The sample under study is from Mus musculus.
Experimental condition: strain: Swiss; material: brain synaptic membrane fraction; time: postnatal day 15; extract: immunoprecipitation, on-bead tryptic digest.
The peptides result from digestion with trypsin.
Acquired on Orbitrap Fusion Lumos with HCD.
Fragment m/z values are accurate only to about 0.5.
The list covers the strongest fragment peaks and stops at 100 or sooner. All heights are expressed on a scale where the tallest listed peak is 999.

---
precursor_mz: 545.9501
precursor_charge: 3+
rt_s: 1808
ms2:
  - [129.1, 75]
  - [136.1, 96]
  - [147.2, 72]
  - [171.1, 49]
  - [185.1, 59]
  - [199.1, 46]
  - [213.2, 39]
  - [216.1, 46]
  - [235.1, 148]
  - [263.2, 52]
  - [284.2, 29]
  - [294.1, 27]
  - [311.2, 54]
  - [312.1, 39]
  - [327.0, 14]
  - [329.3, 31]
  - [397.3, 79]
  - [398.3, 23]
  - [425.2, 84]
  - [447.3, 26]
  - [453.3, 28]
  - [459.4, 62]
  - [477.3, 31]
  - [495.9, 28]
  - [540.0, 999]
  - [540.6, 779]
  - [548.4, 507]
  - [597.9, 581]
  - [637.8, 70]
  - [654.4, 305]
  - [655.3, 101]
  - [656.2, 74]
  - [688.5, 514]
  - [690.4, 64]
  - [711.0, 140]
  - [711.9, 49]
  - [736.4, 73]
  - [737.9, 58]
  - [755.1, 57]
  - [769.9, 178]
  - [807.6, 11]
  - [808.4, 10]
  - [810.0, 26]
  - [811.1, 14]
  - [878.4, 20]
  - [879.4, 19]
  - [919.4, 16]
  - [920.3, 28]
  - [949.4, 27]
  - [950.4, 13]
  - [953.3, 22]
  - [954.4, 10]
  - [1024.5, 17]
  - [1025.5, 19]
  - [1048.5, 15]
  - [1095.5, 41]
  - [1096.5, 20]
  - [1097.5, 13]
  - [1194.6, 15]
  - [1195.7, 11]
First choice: QSIIVAASSRSEMEK, probability 99%
Modified residues: none | Error: -0.8 ppm | Intensity explained: 52% | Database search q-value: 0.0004 | Protein's organism: Mus musculus | Precursor neutral mass: 1634.828 Da | Stretches of unproven order: Q1-S2, S8-E14
Peak assignments: [(129.1, "y1-H2O"), (147.2, "y1"), (199.1, "b2-NH3"), (216.1, "b2"), (311.2, "b3-H2O"), (329.3, "b3"), (425.2, "b4-NH3 or y7-NH3²⁺"), (477.3, "y8²⁺"), (540.0, "p-H2O³⁺"), (548.4, "y10²⁺"), (597.9, "y11²⁺"), (654.4, "y12²⁺"), (711.0, "y13²⁺"), (736.4, "b14-H2O²⁺"), (953.3, "y8"), (954.4, "y8+i"), (1024.5, "y9"), (1095.5, "y10"), (1096.5, "y10+i"), (1194.6, "y11"), (1195.7, "y11+i")]